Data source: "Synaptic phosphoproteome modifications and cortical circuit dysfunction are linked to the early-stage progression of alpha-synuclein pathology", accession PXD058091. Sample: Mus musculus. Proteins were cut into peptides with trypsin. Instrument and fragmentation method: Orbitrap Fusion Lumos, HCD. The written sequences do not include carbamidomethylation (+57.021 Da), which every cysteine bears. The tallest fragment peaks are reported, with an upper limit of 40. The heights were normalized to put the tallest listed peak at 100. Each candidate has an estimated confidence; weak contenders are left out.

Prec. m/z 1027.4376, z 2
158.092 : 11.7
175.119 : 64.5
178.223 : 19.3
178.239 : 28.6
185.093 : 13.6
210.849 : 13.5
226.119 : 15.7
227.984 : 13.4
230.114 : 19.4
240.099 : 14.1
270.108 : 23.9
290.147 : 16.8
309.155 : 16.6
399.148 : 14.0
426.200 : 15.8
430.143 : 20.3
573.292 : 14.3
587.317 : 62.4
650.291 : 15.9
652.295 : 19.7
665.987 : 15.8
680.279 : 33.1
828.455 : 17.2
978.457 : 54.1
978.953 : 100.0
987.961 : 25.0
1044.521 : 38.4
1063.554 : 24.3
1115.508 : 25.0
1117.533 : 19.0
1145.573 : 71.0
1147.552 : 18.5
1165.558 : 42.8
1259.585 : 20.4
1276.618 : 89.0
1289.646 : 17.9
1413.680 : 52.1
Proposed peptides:
1) S(ph)AECLHMTSELQPSLDR | almost certain
Theoretical neutral mass: 2052.8646 Da
Precursor mass error: -1.9 ppm
Share of listed intensity explained: 65%
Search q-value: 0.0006
Species: Mus musculus
Neutral mass: 2052.861 Da
Residues the ladder does not order: S1-L5, S9-E10, L11-Q12, P13-L15
Interpreted peaks:
mz,ion
175.119,y1
290.147,y2
587.317,y5
828.455,y7
1044.521,y9
1145.573,y10
573.292,y10(2+)
1276.618,y11
1413.680,y12
158.092,y1-NH3
1259.585,y11-NH3
270.108,b3-H3PO4
430.143,b4-H3PO4
680.279,b6-H3PO4
978.457,parent-H3PO4(2+)
185.093,PS internal
226.119,QP internal
978.953,parent-H3PO4(2+) isotope